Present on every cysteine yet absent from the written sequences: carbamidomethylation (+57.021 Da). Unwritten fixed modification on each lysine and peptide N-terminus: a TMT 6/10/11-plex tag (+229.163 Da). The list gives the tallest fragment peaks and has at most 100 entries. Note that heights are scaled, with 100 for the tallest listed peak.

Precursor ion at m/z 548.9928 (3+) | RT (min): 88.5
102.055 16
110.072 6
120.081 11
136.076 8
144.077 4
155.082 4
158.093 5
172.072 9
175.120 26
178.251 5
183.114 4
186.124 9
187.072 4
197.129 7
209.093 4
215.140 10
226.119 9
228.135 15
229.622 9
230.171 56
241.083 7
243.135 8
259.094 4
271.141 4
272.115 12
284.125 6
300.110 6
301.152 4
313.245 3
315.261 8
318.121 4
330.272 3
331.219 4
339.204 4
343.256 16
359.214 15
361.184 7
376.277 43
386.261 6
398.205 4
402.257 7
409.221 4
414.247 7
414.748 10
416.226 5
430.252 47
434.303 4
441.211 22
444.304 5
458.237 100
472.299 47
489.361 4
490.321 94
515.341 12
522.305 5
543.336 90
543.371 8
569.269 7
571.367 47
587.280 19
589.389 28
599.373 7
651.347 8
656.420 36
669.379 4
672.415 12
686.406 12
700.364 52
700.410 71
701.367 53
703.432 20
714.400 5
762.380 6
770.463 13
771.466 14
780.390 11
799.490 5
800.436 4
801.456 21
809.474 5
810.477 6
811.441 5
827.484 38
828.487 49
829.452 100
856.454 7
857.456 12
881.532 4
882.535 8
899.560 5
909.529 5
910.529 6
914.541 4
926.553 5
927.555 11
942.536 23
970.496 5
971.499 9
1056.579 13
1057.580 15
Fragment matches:
376.277  y1
490.321  y2
589.389  y3
703.432  y4
343.256  b1
472.299  b2
571.367  b3
700.410  b4
829.452  b5
942.536  b6
1056.579  b7
686.406  y4-NH3
799.490  y5-NH3
927.555  y6-H2O
1057.580  y7-NH3
811.441  b5-H2O
315.261  a1
444.304  a2
543.371  a3
672.415  a4
801.456  a5
914.541  a6
102.055  immonium E
230.171  tag ion
Top candidate: IEVEELNVNK, 99%
Calculated monoisotopic mass: 1643.9500 Da
Mass error: +4.0 ppm
Share of listed intensity explained: 41%
Bond coverage: 9 of 9
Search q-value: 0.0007
Taxon: Desulfitobacterium hafniense
Neutral mass: 1643.957 Da
Order not fixed by the main ion series: none

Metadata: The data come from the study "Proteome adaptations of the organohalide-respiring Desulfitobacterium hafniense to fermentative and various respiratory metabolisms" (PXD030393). The sample comes from Desulfitobacterium hafniense DCB-2. Conditions of this sample: strain: DCB-2; material: cells; extract: OFF-Gel peptide fraction; fraction: 01. The proteins were cleaved with trypsin. Precursors were fragmented using HCD; instrument: Orbitrap Fusion Lumos.